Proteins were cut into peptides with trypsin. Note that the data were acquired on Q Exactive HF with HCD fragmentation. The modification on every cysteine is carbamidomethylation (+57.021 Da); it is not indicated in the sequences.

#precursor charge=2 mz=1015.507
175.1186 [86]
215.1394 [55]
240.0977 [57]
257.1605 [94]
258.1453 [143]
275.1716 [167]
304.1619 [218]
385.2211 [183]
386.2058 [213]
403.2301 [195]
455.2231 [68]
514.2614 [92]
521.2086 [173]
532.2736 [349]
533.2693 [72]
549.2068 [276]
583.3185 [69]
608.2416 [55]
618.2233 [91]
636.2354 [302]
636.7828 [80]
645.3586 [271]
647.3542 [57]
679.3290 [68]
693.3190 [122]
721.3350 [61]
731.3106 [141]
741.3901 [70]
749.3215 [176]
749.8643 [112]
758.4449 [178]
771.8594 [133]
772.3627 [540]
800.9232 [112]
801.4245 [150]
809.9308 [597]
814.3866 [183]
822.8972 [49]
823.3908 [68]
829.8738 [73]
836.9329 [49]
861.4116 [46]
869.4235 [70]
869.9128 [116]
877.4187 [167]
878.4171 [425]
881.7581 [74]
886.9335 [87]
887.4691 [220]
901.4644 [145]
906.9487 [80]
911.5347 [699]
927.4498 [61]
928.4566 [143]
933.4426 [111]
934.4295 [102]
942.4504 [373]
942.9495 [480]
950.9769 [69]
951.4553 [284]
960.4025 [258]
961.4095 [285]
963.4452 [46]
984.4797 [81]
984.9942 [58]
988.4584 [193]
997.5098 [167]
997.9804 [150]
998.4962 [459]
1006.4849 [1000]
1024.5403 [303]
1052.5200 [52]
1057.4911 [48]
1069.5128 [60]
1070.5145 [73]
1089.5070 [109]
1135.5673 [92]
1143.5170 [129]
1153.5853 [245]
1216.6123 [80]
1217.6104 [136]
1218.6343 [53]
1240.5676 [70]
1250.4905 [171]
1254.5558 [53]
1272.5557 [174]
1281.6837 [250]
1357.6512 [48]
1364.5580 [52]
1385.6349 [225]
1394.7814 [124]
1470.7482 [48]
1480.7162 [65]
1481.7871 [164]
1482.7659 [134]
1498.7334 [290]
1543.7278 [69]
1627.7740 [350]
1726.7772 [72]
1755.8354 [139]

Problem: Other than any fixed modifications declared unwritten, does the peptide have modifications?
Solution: Yes, the peptide carries cyclisation to pyroglutamate on the N-terminus.

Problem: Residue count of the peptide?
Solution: Length: 17 residues.

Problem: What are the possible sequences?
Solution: [Gln->pyro-Glu]-QQGDHSLKEHELLEQQK [almost certain, 99%]

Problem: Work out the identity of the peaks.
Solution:
ion	m/z
b2	240.0977
y2-H2O	257.1605
y2-NH3	258.1453
y2	275.1716
y3-H2O	385.2211
y3-NH3	386.2058
y3	403.2301
y4-H2O	514.2614
a5	521.2086
y4	532.2736
b5	549.2068
a6	608.2416
b6-H2O	618.2233
b6	636.2354
b11^2	636.7828
y5	645.3586
b12^2	693.3190
b7-H2O	731.3106
y12^2	741.3901
b7	749.3215
b13^2	749.8643
y6	758.4449
y13-H2O^2	800.9232
y13-NH3^2	801.4245
y13^2	809.9308
b14^2	814.3866
b15-H2O^2	869.4235
b15-NH3^2	869.9128
b8	877.4187
b15^2	878.4171
y15-H2O^2	886.9335
y7	887.4691
b16-H2O^2	933.4426
b16^2	942.4504
b16^2 13C	942.9495
y16-H2O^2	950.9769
y16-NH3^2	951.4553
b9-H2O	988.4584
precursor-H2O^2	1006.4849
y8	1024.5403
y9-H2O	1135.5673
b10	1143.5170
y9	1153.5853
b11-H2O	1254.5558
b11	1272.5557
y10	1281.6837
a12	1357.6512
b12	1385.6349
y11	1394.7814
b13-H2O	1480.7162
y12	1481.7871
b13	1498.7334
b14	1627.7740
b15	1755.8354

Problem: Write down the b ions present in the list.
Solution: b2, b5, b6, b7, b8, b10, b11, b12, b13, b14, b15 and b16.

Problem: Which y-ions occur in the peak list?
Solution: y2, y3, y4, y5, y6, y7, y8, y9, y10, y11, y12 and y13.

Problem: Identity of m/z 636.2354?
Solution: The peak at m/z 636.2354 is the ion b6, which here means the first 6 residues (QQGDHS), charge 1+.

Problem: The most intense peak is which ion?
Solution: The signal at m/z 1006.4849 is annotated precursor-H2O^2: the whole peptide after loss of water.